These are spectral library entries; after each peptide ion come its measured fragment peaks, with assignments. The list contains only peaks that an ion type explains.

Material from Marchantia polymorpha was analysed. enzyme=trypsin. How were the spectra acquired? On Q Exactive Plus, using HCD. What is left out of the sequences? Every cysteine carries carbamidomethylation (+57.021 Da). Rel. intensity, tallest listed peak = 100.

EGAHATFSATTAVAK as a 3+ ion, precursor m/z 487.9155
102.055 12 a1
110.071 13 imm(H)
120.081 100 imm(F)
129.102 32 y1-H2O
130.086 18 y1-NH3
143.118 26 int(AV-CO)
145.097 8 int(AT-CO)
147.112 25 y1
155.081 7 int(AT-H2O)
159.077 9 a2
171.113 13 int(AV)
173.092 14 int(AT)
200.139 7 y2-H2O
203.102 8 int(TT)
218.149 37 y2
256.128 9 int(ATT-H2O)
272.159 7 int(TAV)
274.140 11 int(ATT)
317.216 17 y3
345.176 7 int(ATTA)
365.706 8 y8-H2O 2+
377.154 14 b4-H2O
388.254 27 y4
392.174 7 b8-H2O 2+
448.192 19 b5-H2O
549.240 37 b6-H2O
567.252 13 b6
590.350 50 y6
643.373 7 y7-H2O
661.383 22 y7
696.307 20 b7-H2O
714.319 10 b7
730.406 8 y8-H2O
748.424 13 y8
783.339 21 b8-H2O
801.348 7 b8
854.369 7 b9-H2O
ID confidence: confident, 99%